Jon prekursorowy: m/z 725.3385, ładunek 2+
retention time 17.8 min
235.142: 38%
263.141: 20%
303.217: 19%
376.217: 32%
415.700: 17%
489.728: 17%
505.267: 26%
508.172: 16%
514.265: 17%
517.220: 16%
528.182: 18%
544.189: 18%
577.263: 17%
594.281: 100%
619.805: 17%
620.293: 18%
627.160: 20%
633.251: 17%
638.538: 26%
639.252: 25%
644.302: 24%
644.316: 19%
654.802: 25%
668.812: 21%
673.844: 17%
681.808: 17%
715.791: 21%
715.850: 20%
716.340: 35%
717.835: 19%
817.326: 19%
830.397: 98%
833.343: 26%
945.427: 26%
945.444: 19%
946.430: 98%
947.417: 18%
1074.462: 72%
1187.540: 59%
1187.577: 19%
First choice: YVLEDGPEEDRK
Estimated confidence: 90%
Calculated monoisotopic mass: 1448.6783 Da; Precursor mass error: -11.0 ppm; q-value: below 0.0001; Protein: Tubulin-specific chaperone E (TBCE, Q15813); Protein positions: 89-100; Species: Homo sapiens; Observed mass: 1448.662 Da
Annotation:
303.217 y2
830.397 y7
415.700 y7(2+)
945.427 y8
1074.462 y9
1187.540 y10
594.281 y10(2+)
263.141 b2
376.217 b3
505.267 b4
620.293 b5
235.142 a2
716.340 precursor-H2O(2+)

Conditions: The sample under study is from Homo sapiens. Conditions of this sample: material: esophagogastric junction tissue. Cleavage enzyme: trypsin. Run on autoflex.